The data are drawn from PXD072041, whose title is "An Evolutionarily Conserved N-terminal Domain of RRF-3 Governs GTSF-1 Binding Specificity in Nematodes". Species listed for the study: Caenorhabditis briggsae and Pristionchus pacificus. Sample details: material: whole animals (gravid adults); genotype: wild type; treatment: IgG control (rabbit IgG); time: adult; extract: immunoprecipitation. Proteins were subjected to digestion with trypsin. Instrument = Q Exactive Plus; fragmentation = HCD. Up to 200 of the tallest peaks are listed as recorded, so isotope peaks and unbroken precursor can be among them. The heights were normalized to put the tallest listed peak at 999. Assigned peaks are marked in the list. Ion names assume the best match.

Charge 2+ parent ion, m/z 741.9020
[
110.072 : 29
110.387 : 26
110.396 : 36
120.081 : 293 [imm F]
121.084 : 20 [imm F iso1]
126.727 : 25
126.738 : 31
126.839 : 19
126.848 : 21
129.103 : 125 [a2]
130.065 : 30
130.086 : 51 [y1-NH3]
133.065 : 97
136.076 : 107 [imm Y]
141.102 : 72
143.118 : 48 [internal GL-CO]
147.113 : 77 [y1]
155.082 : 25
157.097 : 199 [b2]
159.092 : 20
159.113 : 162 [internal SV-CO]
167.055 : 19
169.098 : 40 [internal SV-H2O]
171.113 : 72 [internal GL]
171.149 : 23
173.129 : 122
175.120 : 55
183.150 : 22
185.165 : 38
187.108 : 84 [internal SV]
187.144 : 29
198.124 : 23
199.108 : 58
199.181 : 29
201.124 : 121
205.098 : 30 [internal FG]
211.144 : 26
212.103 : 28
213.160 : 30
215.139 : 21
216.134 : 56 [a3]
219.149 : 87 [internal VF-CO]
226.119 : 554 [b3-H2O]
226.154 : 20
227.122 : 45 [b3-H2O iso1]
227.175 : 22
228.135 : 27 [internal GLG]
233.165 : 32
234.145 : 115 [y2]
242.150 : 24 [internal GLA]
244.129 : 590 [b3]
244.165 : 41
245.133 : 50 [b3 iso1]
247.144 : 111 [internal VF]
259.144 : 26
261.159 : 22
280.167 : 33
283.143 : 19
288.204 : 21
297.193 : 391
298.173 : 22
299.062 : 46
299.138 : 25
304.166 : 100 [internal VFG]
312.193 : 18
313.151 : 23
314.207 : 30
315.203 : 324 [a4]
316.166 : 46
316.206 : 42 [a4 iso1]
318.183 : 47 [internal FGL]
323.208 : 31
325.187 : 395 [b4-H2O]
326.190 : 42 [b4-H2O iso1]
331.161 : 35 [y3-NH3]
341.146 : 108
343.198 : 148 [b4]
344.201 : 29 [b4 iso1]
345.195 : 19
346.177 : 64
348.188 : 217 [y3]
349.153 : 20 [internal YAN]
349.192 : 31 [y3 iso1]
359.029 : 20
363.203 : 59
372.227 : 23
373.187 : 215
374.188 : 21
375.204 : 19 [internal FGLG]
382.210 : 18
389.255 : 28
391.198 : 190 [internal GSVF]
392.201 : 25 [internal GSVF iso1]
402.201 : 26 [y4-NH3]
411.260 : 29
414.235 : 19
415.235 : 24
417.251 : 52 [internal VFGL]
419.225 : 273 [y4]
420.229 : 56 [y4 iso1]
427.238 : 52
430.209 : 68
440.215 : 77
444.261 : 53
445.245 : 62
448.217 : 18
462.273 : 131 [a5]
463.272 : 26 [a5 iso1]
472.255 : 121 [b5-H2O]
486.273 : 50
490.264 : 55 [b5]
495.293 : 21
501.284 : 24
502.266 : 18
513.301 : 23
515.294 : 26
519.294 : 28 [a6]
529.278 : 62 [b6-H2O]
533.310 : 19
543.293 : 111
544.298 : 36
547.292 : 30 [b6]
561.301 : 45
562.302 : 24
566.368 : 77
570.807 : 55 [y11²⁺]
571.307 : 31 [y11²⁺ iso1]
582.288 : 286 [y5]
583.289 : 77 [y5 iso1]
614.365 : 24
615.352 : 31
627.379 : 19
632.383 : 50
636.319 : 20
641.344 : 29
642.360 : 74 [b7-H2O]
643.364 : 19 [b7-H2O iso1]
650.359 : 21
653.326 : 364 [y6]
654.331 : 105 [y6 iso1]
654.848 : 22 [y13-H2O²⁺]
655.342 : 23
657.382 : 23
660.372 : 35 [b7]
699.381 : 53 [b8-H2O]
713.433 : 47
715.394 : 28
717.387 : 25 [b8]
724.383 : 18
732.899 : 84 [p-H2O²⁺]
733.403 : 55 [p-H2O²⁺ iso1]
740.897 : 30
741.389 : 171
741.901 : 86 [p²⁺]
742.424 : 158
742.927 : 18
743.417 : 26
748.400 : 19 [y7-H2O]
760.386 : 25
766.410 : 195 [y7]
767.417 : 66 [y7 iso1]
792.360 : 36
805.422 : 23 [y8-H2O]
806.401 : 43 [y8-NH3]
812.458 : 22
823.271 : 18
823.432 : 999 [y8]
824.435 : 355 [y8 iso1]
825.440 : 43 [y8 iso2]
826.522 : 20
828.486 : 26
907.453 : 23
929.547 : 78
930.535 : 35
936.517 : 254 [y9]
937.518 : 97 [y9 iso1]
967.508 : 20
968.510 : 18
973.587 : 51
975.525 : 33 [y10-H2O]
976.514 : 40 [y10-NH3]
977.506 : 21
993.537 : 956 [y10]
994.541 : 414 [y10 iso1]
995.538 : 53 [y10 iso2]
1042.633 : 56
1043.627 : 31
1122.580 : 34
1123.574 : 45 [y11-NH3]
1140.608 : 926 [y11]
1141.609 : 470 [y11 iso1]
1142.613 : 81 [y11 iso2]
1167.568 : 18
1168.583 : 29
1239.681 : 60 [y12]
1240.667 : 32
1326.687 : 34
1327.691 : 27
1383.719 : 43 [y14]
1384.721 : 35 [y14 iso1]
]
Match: VGSVFGLGLAYANSK [near certain, 99%]
Share of listed intensity explained: 72% | Backbone bonds with an ion: 14 of 14 | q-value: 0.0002